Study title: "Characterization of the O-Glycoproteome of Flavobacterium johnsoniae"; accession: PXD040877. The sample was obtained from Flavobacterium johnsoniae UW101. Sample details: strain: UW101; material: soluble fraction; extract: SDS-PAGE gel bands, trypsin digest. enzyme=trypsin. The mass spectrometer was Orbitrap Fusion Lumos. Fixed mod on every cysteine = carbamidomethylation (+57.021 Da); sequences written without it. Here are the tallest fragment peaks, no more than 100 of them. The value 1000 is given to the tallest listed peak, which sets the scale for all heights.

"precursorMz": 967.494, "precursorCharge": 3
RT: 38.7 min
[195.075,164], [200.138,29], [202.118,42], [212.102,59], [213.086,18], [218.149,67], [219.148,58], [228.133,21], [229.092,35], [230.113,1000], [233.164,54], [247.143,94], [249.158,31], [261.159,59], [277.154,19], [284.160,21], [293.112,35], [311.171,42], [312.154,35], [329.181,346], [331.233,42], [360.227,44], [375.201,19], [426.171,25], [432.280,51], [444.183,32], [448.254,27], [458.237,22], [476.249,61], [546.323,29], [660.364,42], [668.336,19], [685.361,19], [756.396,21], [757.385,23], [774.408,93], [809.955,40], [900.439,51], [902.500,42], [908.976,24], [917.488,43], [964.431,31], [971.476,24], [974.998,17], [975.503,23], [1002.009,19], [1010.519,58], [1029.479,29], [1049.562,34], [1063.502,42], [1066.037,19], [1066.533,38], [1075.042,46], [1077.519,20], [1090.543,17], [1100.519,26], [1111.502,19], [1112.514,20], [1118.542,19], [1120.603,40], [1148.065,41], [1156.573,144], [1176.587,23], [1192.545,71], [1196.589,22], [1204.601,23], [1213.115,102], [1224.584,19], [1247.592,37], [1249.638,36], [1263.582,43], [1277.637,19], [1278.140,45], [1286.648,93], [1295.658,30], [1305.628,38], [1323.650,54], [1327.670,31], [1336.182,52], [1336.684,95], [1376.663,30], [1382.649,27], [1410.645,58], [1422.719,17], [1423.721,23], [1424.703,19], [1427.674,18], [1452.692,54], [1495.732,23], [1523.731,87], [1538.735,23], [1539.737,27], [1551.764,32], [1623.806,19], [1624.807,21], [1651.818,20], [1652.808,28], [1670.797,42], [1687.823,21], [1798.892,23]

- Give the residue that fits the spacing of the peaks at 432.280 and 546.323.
  Gap 114.043: asparagine (N), residue mass 114.043.

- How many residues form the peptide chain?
  It has 25 residues.

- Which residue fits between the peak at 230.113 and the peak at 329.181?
  It works out to 99.068, which fits valine (V) (residue mass 99.068).

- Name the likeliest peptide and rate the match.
  TQVFLYEADTDRLVEAFKNNNTIAK, 99%

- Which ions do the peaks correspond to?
  - 200.138: y2-H2O
- 202.118: a2
- 212.102: b2-H2O
- 213.086: b2-NH3
- 218.149: y2
- 219.148: int VF-CO
- 228.133: int QV
- 229.092: int NN
- 230.113: b2
- 233.164: int FL-CO
- 247.143: int VF
- 249.158: int LY-CO
- 261.159: int FL
- 277.154: int LY
- 293.112: int YE
- 311.171: b3-H2O
- 312.154: b3-NH3
- 329.181: b3
- 331.233: y3
- 360.227: int VFL
- 375.201: int QVF
- 432.280: y4
- 444.183: int NNNT
- 448.254: a4
- 458.237: b4-H2O
- 476.249: b4
- 546.323: y5
- 660.364: y6
- 756.396: y7-H2O
- 757.385: y7-NH3
- 774.408: y7
- 902.500: y8
- 908.976: y16-NH3^2
- 917.488: y16^2
- 974.998: y17^2
- 975.503: y17^2 isotope
- 1002.009: y18-NH3^2
- 1010.519: y18^2
- 1049.562: y9
- 1066.037: y19-H2O^2
- 1066.533: y19-NH3^2
- 1075.042: y19^2
- 1120.603: y10
- 1148.065: y20-NH3^2
- 1156.573: y20^2
- 1204.601: y21-NH3^2
- 1213.115: y21^2
- 1249.638: y11
- 1277.637: y22-H2O^2
- 1278.140: y22-NH3^2
- 1286.648: y22^2
- 1327.670: y23-NH3^2
- 1336.182: y23^2
- 1336.684: y23^2 isotope
- 1651.818: b14
- 1652.808: b14 isotope

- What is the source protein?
  Aconitase (Fjoh_1951, A5FII7), residues 126 to 150.